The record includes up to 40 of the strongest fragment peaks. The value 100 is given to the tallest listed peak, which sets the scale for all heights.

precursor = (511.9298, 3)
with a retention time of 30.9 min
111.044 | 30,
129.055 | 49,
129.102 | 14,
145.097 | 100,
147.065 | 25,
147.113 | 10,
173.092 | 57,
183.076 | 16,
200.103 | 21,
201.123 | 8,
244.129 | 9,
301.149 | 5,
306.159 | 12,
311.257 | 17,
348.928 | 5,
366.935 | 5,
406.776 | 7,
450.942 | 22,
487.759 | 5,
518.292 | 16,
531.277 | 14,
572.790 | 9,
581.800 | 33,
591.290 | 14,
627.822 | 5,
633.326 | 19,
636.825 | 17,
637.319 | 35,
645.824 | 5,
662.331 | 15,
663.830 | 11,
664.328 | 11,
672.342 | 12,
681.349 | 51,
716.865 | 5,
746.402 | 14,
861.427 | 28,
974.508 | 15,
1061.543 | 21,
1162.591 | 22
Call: TAAQTSLDIDKNEK
How sure: secure
Explained intensity: 69%; Backbone bonds with an ion: 12 of 13; Source protein: BRCA1-A complex subunit RAP80 (UIMC1, Q96RL1); Observed mass: 1532.768 Da
Assignments: 145.097 -> a2, 173.092 -> b2, 681.349 -> y12++, 637.319 -> y11-NH3++, 581.800 -> y10++, 861.427 -> y7, 1162.591 -> y10, 200.103 -> int. AQ, 1061.543 -> y9, 633.326 -> y5, 636.825 -> y11-H2O++, 518.292 -> y4, 974.508 -> y8, 746.402 -> y6, 129.102 -> y1-H2O, 531.277 -> y9++, 672.342 -> y12-H2O++, 147.113 -> y1, 572.790 -> b11++, 244.129 -> b3, 201.123 -> int. SL, 487.759 -> y8++, 716.865 -> y13++, 645.824 -> y11++, 301.149 -> int. AQT

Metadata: Species sampled: Homo sapiens. Fragmentation | HCD.